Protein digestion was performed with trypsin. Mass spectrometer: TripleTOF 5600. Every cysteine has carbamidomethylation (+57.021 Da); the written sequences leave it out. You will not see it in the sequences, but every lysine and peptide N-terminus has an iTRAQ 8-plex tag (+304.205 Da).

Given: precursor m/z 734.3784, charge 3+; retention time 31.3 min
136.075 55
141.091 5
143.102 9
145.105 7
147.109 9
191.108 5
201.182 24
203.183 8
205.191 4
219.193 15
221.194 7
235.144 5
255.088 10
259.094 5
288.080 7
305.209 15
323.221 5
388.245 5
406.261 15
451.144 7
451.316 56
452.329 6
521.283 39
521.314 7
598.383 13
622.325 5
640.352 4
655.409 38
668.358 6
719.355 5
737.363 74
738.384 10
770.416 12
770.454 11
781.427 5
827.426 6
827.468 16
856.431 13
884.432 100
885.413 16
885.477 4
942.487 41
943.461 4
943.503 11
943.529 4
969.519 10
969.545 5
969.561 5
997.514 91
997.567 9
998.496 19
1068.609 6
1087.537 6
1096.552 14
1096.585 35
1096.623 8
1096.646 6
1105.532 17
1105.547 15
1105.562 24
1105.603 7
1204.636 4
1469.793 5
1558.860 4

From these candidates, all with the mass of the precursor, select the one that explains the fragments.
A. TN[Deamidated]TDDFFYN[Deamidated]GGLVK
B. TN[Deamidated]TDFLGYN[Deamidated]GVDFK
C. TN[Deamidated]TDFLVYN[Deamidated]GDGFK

C, i.e. TN[Deamidated]TDFLVYN[Deamidated]GDGFK.

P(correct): 0.99
Assigned peaks: {"b5": 884.432, "b6": 997.514, "b4": 737.363, "y1": 451.316, "imm Y": 136.075, "y6": 942.487, "b2": 521.283, "y3": 655.409, "b7": 1096.585, "y5": 827.468, "b1": 406.261, "y7": 1105.547, "a5": 856.431, "y2": 598.383, "a6": 969.519, "YN[Deamidated]GD internal": 451.144, "y7-H2O": 1087.537, "b4-H2O": 719.355}